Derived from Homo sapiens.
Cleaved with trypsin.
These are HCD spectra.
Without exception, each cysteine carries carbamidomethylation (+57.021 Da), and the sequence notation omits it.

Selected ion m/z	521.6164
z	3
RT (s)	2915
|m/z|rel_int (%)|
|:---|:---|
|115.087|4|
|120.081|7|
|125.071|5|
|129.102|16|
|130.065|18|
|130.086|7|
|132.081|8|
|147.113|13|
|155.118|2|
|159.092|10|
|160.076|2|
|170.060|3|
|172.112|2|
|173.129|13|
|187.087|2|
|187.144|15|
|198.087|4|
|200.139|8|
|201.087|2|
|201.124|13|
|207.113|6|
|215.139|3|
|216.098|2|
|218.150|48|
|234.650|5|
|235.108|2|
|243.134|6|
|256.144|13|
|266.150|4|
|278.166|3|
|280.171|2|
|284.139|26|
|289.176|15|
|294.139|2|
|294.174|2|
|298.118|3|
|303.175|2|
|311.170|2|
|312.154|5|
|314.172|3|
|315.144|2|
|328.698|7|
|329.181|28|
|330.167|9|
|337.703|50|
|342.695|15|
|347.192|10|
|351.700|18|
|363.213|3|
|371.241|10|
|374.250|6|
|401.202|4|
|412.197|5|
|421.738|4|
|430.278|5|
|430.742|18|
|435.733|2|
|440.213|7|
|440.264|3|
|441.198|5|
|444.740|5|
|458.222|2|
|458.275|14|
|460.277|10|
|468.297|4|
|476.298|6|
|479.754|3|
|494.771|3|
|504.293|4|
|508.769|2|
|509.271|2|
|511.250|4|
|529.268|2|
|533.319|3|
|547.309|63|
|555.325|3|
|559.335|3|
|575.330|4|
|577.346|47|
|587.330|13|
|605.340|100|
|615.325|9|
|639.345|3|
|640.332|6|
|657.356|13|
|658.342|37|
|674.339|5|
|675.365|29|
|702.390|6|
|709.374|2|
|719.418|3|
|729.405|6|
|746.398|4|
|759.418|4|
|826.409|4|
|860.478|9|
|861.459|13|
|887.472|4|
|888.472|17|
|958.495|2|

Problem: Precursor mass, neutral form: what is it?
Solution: Applying (m/z − 1.00728) × 3 yields 1561.827 Da.

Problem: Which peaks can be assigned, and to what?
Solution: 147.113 (y1+); 218.150 (y2+); 347.192 (y3+); 460.277 (y4+); 547.309 (y5+); 675.365 (y6+); 958.495 (y8+); 479.754 (y8++); 215.139 (b2+); 371.241 (b3+); 458.275 (b4+); 605.340 (b5+); 303.175 (b5++); 702.390 (b6+); 351.700 (b6++); 888.472 (b7+); 444.740 (b7++); 508.769 (b8++); 129.102 (y1-H2O+); 130.086 (y1-NH3+); 200.139 (y2-H2O+); 201.124 (y2-NH3+); 329.181 (y3-H2O+); 330.167 (y3-NH3+); 657.356 (y6-H2O+); 658.342 (y6-NH3+); 440.264 (b4-H2O+); 587.330 (b5-H2O+); 342.695 (b6-H2O++); 435.733 (b7-H2O++); 187.144 (a2+); 430.278 (a4+); 577.346 (a5+); 860.478 (a7+); 198.087 (internal QS-H2O); 201.087 (internal EA); 207.113 (internal SF-CO); 216.098 (internal QS); 235.108 (internal SF); 243.134 (internal LE); 256.144 (internal PW-CO); 284.139 (internal PW); 314.172 (internal LEA); 315.144 (internal WQ); 401.202 (internal SLEA); 412.197 (internal PWQ); 458.222 (internal QSLE); 504.293 (internal LRSF); 120.081 (Imm-F); 159.092 (Imm-W); 509.271 (b8++ isotope)

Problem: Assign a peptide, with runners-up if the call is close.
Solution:
* TLRSFPWQSLEAK (prob. 99%)